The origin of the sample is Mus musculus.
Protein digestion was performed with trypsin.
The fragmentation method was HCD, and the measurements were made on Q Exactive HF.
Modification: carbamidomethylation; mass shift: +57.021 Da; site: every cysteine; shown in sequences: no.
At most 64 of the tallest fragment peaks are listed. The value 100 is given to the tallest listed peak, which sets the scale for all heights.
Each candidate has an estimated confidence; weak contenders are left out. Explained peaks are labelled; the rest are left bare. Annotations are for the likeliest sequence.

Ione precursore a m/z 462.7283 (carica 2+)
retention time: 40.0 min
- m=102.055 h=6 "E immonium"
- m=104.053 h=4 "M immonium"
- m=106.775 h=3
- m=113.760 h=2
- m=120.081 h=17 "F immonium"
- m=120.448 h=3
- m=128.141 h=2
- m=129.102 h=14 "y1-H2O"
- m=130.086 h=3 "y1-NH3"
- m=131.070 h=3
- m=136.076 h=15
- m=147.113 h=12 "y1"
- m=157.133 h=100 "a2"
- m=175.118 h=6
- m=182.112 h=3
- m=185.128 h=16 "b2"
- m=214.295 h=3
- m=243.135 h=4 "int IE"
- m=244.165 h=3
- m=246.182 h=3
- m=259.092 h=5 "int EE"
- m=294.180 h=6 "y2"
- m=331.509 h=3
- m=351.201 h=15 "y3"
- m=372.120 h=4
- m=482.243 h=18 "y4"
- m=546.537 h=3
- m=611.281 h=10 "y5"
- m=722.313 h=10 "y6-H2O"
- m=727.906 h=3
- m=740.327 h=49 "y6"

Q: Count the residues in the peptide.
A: A total of 8 residues.

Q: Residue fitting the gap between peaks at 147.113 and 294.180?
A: Subtraction gives 147.067, which matches the residue mass of phenylalanine (F) (147.068).

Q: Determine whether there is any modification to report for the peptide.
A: No modifications to list.

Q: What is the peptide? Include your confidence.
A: AIEEMGFK
Conf.: 0.99

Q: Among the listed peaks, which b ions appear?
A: b2.

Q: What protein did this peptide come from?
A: ATP-dependent RNA helicase DDX18 (Ddx18, Q8K363), residues 183 to 190.

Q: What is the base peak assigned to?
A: m/z 157.133 is due to a2, that is, the first 2 residues (AI), charge 1+, minus CO.